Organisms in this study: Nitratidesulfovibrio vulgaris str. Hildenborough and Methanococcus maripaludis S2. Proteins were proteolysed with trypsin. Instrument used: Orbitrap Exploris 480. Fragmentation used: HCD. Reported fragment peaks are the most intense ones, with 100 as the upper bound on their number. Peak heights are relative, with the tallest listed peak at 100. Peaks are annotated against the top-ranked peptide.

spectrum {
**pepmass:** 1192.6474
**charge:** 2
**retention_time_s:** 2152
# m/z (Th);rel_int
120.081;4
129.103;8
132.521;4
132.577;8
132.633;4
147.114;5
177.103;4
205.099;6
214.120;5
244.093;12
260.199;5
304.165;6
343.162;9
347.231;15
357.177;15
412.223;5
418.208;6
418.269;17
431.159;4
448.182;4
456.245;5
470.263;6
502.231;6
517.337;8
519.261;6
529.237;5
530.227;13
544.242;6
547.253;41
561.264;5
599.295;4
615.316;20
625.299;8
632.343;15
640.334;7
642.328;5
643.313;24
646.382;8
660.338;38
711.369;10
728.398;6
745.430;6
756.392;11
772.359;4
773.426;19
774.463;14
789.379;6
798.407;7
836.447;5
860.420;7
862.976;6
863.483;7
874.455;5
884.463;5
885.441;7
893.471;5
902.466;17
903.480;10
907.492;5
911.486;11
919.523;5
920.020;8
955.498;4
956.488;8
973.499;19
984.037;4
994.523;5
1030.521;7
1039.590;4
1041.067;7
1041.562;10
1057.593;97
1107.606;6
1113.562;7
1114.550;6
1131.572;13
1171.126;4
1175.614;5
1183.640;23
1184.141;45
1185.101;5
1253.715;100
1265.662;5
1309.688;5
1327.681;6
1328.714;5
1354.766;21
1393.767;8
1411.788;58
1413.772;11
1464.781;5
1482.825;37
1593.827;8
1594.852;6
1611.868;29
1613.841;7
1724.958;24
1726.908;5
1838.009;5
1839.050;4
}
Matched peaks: imm F = 120.081; y1-H2O = 129.103; y1 = 147.114; a2 = 177.103; b2 = 205.099; VN internal = 214.120; NE internal = 244.093; y2 = 260.199; b3 = 304.165; VNE internal = 343.162; y3 = 347.231; NEI internal = 357.177; PGEK internal = 412.223; b4 = 418.208; y4 = 418.269; VNEI internal = 456.245; NEII internal = 470.263; y5 = 517.337; a5 = 519.261; b5-H2O = 529.237; b5-NH3 = 530.227; b5 = 547.253; a6 = 632.343; PGEKEV internal = 640.334; b6-H2O = 642.328; b6-NH3 = 643.313; y6 = 646.382; b6 = 660.338; a7 = 745.430; b7-NH3 = 756.392; b7 = 773.426; y17++ = 862.976; y17++ isotope = 863.483; b8-H2O = 884.463; b8-NH3 = 885.441; b8 = 902.466; y18++ = 919.523; y18++ isotope = 920.020; b9-H2O = 955.498; b9-NH3 = 956.488; b9 = 973.499; y19++ = 984.037; b10 = 1030.521; y10-H2O = 1039.590; y20++ = 1041.067; y20++ isotope = 1041.562; y10 = 1057.593; b11-H2O = 1113.562; b11-NH3 = 1114.550; b11 = 1131.572; p-H2O++ = 1183.640; p-NH3++ = 1184.141; y12 = 1253.715; b13-H2O = 1309.688; b13 = 1327.681; y13 = 1354.766; y14-H2O = 1393.767; y14 = 1411.788; y15 = 1482.825; y16-NH3 = 1594.852; y16 = 1611.868; y17 = 1724.958
Peptide matches: {"GFVNEIIEAGTPVPGEKEVASLK": "firm, 99%"}
Modifications: none
Explained intensity: 79%
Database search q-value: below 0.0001
Protein match: H(2)/formate:CoB-CoM heterodisulfide,ferredoxin reductase subunit C2 (hdrC2, Q6LYD7)
Species: Methanococcus maripaludis
Order not shown by the fragments: G1-F2, P12-V13, P14-K17